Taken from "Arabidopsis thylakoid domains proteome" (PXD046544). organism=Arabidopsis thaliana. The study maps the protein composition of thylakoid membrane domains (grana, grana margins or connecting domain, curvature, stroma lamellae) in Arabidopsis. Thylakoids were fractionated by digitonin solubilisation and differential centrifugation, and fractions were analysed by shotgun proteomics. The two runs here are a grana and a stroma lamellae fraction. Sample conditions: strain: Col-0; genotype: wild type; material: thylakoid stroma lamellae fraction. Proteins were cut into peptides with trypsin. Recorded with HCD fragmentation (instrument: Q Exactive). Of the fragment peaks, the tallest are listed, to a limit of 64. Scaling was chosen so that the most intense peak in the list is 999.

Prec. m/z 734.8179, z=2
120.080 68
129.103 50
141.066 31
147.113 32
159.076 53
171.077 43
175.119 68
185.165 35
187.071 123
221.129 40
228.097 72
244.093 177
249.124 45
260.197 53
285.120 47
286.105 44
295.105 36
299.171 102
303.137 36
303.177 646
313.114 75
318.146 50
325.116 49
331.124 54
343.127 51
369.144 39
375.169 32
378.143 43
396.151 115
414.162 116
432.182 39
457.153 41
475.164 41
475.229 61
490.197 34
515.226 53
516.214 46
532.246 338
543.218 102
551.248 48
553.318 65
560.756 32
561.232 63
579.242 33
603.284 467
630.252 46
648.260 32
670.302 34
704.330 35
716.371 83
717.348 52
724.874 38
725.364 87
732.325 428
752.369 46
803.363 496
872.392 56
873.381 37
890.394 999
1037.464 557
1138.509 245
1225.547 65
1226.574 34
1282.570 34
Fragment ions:
- 890.394: y9
- 303.177: y2
- 1037.464: y10
- 803.363: y8
- 603.284: y6
- 732.325: y7
- 532.246: y5
- 1138.509: y11
- 244.093: b3
- 187.071: b2
- 414.162: b5-H2O
- 313.114: b4-H2O
- 120.080: imm. F
- 175.119: y1
- 1225.547: y12
- 561.232: b6-H2O
- 475.229: y4
- 872.392: y9-H2O
- 331.124: b4
- 159.076: a2
- 551.248: a6
- 249.124: int(TF)
- 221.129: int(TF-CO)
- 1282.570: y13
- 579.242: b6
- 560.756: y11-H2O²⁺
- 648.260: b7-H2O
Putative peptide: ADGSTFSAEAGGDQR 99%
Mods: none
Elemental formula: C58H89N19O26
Theoretical neutral mass: 1467.6226 Da
Share of listed intensity explained: 74%
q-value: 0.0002
Observed mass: 1467.621 Da
Residues the ladder does not order: A1-D2, G12-D13